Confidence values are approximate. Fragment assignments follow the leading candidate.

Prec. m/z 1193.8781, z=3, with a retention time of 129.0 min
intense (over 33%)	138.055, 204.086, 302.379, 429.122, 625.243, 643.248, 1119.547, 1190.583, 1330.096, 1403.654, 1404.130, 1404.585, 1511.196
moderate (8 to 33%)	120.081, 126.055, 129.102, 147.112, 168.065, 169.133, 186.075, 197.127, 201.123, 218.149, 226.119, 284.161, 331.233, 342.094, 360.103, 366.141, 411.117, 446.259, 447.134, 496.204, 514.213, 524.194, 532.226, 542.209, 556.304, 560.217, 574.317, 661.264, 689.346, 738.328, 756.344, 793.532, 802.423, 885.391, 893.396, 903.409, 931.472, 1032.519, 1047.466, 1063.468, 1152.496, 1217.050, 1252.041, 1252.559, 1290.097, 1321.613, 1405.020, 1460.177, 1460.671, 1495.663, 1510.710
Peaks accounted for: 1119.55 y10 | 1190.58 y11 | 643.25 b6-H2O | 1330.10 y24²⁺ | 429.12 b4-H2O | 1511.20 y27²⁺+i | 689.35 y6 | 1460.67 y26²⁺+i | 574.32 y5 | 802.42 y7 | 756.34 b7-H2O | 1032.52 y9 | 1495.66 y13 | 331.23 y3 | 1252.56 y22²⁺+i | 447.13 b4 | 1252.04 y22²⁺ | 1321.61 y12 | 446.26 y4 | 931.47 y8 | 532.23 a5 | 218.15 y2 | 661.26 b6 | 542.21 b5-H2O | 556.30 y5-H2O | 360.10 b3 | 129.10 y1-H2O | 1510.71 y27²⁺ | 903.41 b8-H2O | 560.22 b5 | 1460.18 y26²⁺ | 147.11 y1 | 342.09 b3-H2O | 201.12 y2-NH3 | 120.08 imm. F
Leading candidate: EDDSLTIFGVAERDQGSYTC[Propionamide]MASTELDQDLAK
Posterior probability: 0.75
Lower-ranked matches: another sequence or form 0.25
Observed mass: 3578.612 Da

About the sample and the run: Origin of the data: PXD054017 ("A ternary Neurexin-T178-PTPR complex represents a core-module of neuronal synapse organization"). Species listed for the study: Mus musculus and Rattus norvegicus. enzyme=trypsin. The data were collected using HCD fragmentation.